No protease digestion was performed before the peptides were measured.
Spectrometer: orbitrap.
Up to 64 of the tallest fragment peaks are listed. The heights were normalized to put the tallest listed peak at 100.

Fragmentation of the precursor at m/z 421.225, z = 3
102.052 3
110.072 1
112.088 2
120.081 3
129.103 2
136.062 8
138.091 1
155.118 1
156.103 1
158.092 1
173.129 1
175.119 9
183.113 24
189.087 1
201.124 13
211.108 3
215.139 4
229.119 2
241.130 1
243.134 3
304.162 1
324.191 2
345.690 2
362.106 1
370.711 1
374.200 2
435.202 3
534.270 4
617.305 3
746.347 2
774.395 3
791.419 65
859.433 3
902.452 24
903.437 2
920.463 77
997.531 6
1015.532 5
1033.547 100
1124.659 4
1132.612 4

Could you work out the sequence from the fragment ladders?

The precursor sits at m/z 421.225 with charge 3+, so the neutral mass is 1260.653 Da.

y-ion series, C-terminus onward, starting at 19.018 (water plus a proton):
y1 175.119: +156.101 = R
y2 304.162: +129.043 = E
y3 435.202: +131.040 = M
y4 534.270: +99.068 = V
y6 791.419: +257.149 = a gap that could be E + K, or R + T
y7 920.463: +129.044 = E
y8 1033.547: +113.084 = L/I
y9 1132.612: +99.065 = V
The last y ion falls 129.05 short of MH+, which corresponds to E

Sequence with mass gaps: EVLE[257.149 Da]VMER. Mass does not tell L from I, so L stands for either.

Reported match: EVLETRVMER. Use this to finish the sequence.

Gap 257.149 -> TR (257.149)
Whole peptide: calculated 1260.650 Da, measured 1260.653.

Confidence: 0.99
Assigned peaks: y8 = 1033.547 | y7 = 920.463 | y6 = 791.419 | y7-H2O = 902.452 | a2 = 201.124 | y1 = 175.119 | y8-H2O = 1015.532 | y9 = 1132.612 | y4 = 534.270 | int. LE-CO = 215.139 | y6-NH3 = 774.395 | y3 = 435.202 | b2-H2O = 211.108 | int. LE = 243.134 | b3-H2O = 324.191 | y5^2 = 345.690 | b2 = 229.119 | Imm-R-NH3 = 112.088 | y7-NH3 = 903.437 | y2 = 304.162 | y1-NH3 = 158.092